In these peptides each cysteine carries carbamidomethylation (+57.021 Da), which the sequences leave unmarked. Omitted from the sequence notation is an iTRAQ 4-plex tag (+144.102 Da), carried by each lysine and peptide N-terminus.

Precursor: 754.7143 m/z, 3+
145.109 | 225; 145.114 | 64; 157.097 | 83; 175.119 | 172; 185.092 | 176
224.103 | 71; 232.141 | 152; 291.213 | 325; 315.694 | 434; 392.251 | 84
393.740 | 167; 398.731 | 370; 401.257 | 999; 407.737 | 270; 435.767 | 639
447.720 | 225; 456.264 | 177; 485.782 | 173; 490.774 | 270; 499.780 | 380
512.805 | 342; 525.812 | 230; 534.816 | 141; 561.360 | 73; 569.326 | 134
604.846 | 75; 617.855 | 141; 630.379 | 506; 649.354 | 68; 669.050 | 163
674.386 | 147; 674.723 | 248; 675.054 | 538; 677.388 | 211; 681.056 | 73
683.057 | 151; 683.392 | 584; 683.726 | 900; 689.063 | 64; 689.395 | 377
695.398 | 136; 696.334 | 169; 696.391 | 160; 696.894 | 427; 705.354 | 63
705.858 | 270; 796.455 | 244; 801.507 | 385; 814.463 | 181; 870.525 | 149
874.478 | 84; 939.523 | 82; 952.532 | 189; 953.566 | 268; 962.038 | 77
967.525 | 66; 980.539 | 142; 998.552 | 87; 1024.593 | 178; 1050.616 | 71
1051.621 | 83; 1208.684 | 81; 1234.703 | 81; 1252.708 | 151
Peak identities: tag ion = 145.109, b1 = 232.141, y1 = 291.213, b4-H3PO4++ = 315.694, y6-H2O++ = 392.251, y6++ = 401.257, b6-H3PO4++ = 407.737, y7-H3PO4++ = 435.767, b6-H2O++ = 447.720, b7-H3PO4++ = 456.264, b8-H3PO4++ = 499.780, y9-H3PO4++ = 534.816, b3 = 561.360, b4-H3PO4 = 630.379, y6 = 801.507, b6-H3PO4 = 814.463, y7-H3PO4 = 870.525, b8-H3PO4 = 998.552, y11-H3PO4 = 1252.708
Call: SGKS(+79.97)PSPSPTS(+79.97)PGSLRK
Certainty: probable, 95%
Elemental formula: C82[13C]9H158N25[15N]3O34P2
Intensity explained: 39%
Protein match: Serine/threonine-protein kinase DCLK1 (Dclk1, Q9JLM8)
Residues whose order the peaks leave open: G2-K3, S4-S11, P12-R16

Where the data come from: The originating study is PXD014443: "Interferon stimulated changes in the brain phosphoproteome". Taxonomy: Mus musculus. Conditions of this sample: material: primary astrocytes; extract: singly phosphorylated peptides; fraction: 2. The enzyme used for digestion was trypsin. Spectrometer: Q Exactive.